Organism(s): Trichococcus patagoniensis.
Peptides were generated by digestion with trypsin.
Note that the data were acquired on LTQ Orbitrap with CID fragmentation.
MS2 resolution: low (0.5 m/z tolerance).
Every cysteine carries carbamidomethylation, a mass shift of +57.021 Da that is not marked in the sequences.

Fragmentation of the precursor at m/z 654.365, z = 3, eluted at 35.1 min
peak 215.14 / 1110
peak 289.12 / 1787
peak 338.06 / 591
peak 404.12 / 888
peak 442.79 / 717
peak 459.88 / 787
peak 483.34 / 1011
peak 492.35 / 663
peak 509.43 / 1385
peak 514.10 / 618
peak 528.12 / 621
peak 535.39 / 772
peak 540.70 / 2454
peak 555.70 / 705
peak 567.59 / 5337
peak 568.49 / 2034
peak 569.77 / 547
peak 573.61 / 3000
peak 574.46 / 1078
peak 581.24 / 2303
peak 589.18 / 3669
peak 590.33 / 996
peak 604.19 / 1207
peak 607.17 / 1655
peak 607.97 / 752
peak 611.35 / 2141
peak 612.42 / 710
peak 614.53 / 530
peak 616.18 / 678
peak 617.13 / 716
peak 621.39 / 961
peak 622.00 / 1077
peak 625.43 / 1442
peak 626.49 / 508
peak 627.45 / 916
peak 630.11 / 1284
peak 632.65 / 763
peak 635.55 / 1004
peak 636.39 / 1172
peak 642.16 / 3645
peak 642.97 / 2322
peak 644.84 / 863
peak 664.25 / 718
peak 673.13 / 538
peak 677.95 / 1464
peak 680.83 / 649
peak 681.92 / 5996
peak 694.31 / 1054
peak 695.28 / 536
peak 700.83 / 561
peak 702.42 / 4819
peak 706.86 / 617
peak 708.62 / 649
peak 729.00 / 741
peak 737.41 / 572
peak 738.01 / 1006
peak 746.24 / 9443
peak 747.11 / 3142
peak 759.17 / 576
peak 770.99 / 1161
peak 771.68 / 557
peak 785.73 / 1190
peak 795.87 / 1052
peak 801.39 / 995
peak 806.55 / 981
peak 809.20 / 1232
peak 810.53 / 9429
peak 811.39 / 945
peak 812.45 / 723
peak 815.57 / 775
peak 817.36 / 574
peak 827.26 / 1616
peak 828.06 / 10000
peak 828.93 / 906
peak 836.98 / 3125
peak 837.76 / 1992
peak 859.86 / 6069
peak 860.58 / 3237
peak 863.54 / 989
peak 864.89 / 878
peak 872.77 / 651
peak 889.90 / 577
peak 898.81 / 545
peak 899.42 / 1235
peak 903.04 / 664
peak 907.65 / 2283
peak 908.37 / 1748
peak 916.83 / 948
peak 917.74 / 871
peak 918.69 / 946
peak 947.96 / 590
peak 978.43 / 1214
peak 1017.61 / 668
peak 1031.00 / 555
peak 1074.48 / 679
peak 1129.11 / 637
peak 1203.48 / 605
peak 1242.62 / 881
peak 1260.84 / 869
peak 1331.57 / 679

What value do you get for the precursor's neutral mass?
With 1.00728 as the proton mass, (m/z − 1.00728) × 3 = 1960.073 Da.

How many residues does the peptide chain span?
The peptide has 17 residues.

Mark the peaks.
y3 +AAK 289.12, y4 +D 404.12, y6 +GQ 589.18, y7 +I 702.42, y8 +I 815.57, y9 +Y 978.43, y10^2 +R 567.59, y11^2 +D 625.43, y12^2 +L 681.92, y13^2 +E 746.24, y14^2 +K 810.53, y14^3 540.70, y15^2 +V 859.86, y16^2 +I 916.83, b7 827.26, b14^2 836.98, b5-H2O 581.24, b6-H2O 694.31, b8-H2O^2 483.34, b10-H2O^2 621.39, b11-H2O^2 677.95, b14-H2O^2 828.06, b15-H2O^2 863.54, a2 215.14, b9^2 or y15^3 573.61, y6 isotope 590.33

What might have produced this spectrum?
* EIVKELDRYIIGQDAAK	99%